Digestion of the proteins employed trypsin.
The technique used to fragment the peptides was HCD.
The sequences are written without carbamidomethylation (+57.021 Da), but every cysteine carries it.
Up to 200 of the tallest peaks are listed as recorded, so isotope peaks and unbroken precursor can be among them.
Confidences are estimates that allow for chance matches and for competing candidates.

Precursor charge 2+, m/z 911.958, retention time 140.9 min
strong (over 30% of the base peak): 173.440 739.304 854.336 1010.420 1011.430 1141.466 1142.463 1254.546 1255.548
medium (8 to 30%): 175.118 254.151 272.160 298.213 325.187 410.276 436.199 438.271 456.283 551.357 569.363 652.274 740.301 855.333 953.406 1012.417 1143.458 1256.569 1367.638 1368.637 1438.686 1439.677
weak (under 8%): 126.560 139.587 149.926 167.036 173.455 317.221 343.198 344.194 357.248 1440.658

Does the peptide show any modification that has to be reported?
No, nothing to report.

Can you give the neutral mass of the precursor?
Result 1821.901 Da; calc: (m/z − 1.00728) × 2.

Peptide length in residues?
17 residues in total.

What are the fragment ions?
[(175.118, "y1"), (254.151, "b3-H2O"), (272.160, "b3"), (298.213, "internal LIA"), (436.199, "y3"), (438.271, "b5-H2O"), (456.283, "b5"), (551.357, "b6-H2O"), (569.363, "b6"), (652.274, "y5"), (739.304, "y6"), (740.301, "y6 iso1"), (854.336, "y7"), (855.333, "y7 iso1"), (953.406, "y8"), (1010.420, "y9"), (1011.430, "y9 iso1"), (1141.466, "y10"), (1142.463, "y10 iso1"), (1143.458, "y10 iso2"), (1254.546, "y11"), (1255.548, "y11 iso1"), (1367.638, "y12"), (1368.637, "y12 iso1"), (1438.686, "y13"), (1439.677, "y13 iso1")]

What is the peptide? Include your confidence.
GTLIALLMGVDSSETCR
Probability: 0.99

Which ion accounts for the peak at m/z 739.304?
m/z 739.304 represents y6, namely the last 6 residues (SSETCR), charge 1+.

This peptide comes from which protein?
BAG family molecular chaperone regulator 5 (Bag5, Q8CI32), residues 198 to 214.